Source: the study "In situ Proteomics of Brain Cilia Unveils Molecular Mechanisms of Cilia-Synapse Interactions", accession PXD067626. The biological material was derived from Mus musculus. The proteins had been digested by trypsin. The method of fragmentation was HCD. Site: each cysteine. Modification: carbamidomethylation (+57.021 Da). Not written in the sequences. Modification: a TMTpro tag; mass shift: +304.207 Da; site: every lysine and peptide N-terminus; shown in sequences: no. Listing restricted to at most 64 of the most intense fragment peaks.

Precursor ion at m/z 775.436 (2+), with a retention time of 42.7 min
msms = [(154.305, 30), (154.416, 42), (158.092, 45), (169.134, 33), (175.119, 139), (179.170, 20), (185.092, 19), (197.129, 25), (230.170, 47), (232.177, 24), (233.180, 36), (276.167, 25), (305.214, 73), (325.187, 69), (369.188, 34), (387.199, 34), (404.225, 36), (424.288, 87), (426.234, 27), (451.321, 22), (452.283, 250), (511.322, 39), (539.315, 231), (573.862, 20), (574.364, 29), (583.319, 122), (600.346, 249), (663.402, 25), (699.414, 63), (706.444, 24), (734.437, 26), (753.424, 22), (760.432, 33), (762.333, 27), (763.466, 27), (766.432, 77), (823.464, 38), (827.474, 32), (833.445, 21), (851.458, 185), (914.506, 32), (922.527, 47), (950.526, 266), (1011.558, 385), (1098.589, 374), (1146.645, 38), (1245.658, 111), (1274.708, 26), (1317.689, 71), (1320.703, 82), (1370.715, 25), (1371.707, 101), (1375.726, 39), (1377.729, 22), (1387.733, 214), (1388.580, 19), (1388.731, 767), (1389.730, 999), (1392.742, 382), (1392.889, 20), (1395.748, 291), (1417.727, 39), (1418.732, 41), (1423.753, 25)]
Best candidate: FSPSQVPVQTR
Assignment confidence: very strong, 99%
Modifications: only the fixed ones
Molecular formula: C63[13C]7H113N17[15N]2O20
Theoretical neutral mass: 1548.8585 Da
Species: Mus musculus
Residues the ladder does not order: P7-V8
Identified fragments: 158.092 [y1-NH3], 169.134 [VP-CO internal], 175.119 [y1], 185.092 [SP internal], 197.129 [VP internal], 276.167 [y2], 305.214 [whole tag], 325.187 [QVP internal], 387.199 [y3-NH3], 404.225 [y3], 424.288 [a1], 426.234 [PVQT internal], 452.283 [b1], 511.322 [a2], 539.315 [b2], 583.319 [y5-NH3], 600.346 [y5], 699.414 [y6], 766.432 [precursor-H2O^2], 823.464 [a5], 827.474 [y7], 833.445 [b5-H2O], 851.458 [b5], 914.506 [y8], 922.527 [a6], 950.526 [b6], 1011.558 [y9], 1098.589 [y10], 1146.645 [b8], 1274.708 [b9]